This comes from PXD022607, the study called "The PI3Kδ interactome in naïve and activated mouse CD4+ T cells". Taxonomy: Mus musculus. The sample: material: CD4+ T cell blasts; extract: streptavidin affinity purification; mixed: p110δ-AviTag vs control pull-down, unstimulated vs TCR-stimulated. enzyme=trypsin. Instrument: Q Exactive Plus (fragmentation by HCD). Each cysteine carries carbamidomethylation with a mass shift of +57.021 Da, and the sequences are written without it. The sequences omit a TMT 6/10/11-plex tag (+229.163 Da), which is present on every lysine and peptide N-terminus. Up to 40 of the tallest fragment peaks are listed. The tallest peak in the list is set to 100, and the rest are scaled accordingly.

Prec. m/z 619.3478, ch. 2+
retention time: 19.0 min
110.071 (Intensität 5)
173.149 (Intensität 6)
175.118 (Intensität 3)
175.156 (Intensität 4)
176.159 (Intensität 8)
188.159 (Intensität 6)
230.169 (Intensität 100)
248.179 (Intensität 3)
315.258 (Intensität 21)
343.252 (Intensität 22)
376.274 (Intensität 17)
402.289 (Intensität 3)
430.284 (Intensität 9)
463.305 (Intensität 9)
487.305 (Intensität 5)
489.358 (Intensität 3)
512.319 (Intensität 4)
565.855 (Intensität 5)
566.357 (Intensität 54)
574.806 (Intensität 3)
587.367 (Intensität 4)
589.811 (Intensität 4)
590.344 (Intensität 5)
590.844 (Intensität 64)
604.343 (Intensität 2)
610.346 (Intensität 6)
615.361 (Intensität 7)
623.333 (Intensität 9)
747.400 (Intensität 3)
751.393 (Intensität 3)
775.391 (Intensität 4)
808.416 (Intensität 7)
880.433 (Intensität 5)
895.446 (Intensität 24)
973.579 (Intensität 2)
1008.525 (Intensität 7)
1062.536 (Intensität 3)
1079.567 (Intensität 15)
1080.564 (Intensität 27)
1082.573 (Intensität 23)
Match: LSGQCSK (confidence 99%)
Modified residues: only the fixed ones; Elemental formula: C46[13C]8H94N12[15N]2O16S; Calculated mass: 1236.6902 Da; Error: -7.4 ppm; Bonds covered: 6 of 6; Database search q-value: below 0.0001; Protein match: TBC1 domain family member 1 (Tbc1d1, Q60949); Residues: 50-56; Observed mass: 1236.681 Da; Residues whose order the peaks leave open: none
Peak assignments: tag ion 230.169, a1+ 315.258, b1+ 343.252, y1+ 376.274, a2+ 402.289, b2+ 430.284, y2+ 463.305, b3+ 487.305, a4+ 587.367, precursor-H2O++ 610.346, b4+ 615.361, y3+ 623.333, a5+ 747.400, y4+ 751.393, b5+ 775.391, y5+ 808.416, y6+ 895.446